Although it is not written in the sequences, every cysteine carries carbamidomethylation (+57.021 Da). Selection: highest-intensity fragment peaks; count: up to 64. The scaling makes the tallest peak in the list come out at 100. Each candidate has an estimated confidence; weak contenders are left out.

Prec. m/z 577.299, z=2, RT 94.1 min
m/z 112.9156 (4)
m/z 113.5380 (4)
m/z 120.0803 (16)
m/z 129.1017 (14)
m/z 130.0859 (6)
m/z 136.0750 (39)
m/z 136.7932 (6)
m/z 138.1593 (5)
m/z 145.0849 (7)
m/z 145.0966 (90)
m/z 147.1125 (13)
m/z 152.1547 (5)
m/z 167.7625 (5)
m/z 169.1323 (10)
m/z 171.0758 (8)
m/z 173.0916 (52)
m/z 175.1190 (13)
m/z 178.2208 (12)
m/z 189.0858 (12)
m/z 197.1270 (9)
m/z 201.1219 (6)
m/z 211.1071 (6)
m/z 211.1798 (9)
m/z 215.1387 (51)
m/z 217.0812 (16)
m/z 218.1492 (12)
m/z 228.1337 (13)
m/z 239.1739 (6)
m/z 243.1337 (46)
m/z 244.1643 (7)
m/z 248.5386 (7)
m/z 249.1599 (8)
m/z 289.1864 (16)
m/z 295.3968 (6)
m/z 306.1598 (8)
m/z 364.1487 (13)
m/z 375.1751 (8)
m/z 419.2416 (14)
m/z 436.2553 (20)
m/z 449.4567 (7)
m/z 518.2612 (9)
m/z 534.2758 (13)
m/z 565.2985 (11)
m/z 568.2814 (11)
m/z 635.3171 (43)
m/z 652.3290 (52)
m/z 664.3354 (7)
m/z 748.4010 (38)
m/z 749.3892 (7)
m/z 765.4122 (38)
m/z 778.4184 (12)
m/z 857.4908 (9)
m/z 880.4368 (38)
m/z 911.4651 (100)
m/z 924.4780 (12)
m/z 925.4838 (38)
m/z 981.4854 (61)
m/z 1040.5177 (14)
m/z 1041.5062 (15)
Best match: LEYLTDIMR
Chance of being right: 99%
Mods: none
Molecular formula: C51H84N12O16S
Theoretical neutral mass: 1152.5849 Da
Bonds covered: 7 of 8
Source protein: Plexin-B3 (PLXNB3, Q9ULL4)
Organism: Homo sapiens
Neutral mass: 1152.583 Da
Residues whose order the peaks leave open: L1-E2
Assigned peaks:
m/z 112.9156 (4) [?]
m/z 113.5380 (4) [?]
m/z 120.0803 (16) [?]
m/z 129.1017 (14) [?]
m/z 130.0859 (6) [?]
m/z 136.0750 (39) [immonium Y]
m/z 136.7932 (6) [?]
m/z 138.1593 (5) [?]
m/z 145.0849 (7) [?]
m/z 145.0966 (90) [?]
m/z 147.1125 (13) [?]
m/z 152.1547 (5) [?]
m/z 167.7625 (5) [?]
m/z 169.1323 (10) [?]
m/z 171.0758 (8) [?]
m/z 173.0916 (52) [?]
m/z 175.1190 (13) [y1]
m/z 178.2208 (12) [?]
m/z 189.0858 (12) [?]
m/z 197.1270 (9) [?]
m/z 201.1219 (6) [?]
m/z 211.1071 (6) [?]
m/z 211.1798 (9) [?]
m/z 215.1387 (51) [a2]
m/z 217.0812 (16) [?]
m/z 218.1492 (12) [?]
m/z 228.1337 (13) [?]
m/z 239.1739 (6) [?]
m/z 243.1337 (46) [b2]
m/z 244.1643 (7) [?]
m/z 248.5386 (7) [?]
m/z 249.1599 (8) [?]
m/z 289.1864 (16) [?]
m/z 295.3968 (6) [?]
m/z 306.1598 (8) [y2]
m/z 364.1487 (13) [?]
m/z 375.1751 (8) [?]
m/z 419.2416 (14) [y3]
m/z 436.2553 (20) [?]
m/z 449.4567 (7) [?]
m/z 518.2612 (9) [?]
m/z 534.2758 (13) [y4]
m/z 565.2985 (11) [?]
m/z 568.2814 (11) [?]
m/z 635.3171 (43) [y5]
m/z 652.3290 (52) [?]
m/z 664.3354 (7) [?]
m/z 748.4010 (38) [y6]
m/z 749.3892 (7) [?]
m/z 765.4122 (38) [?]
m/z 778.4184 (12) [?]
m/z 857.4908 (9) [?]
m/z 880.4368 (38) [?]
m/z 911.4651 (100) [y7]
m/z 924.4780 (12) [?]
m/z 925.4838 (38) [?]
m/z 981.4854 (61) [?]
m/z 1040.5177 (14) [?]
m/z 1041.5062 (15) [?]

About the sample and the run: Species: Homo sapiens. Recorded for this sample: material: retinal pigment epithelium, organelle-enriched fraction; clinical group: no AMD (Minnesota Grading System stage 1). The proteins underwent trypsin digestion. Spectrometer: Orbitrap Fusion Lumos.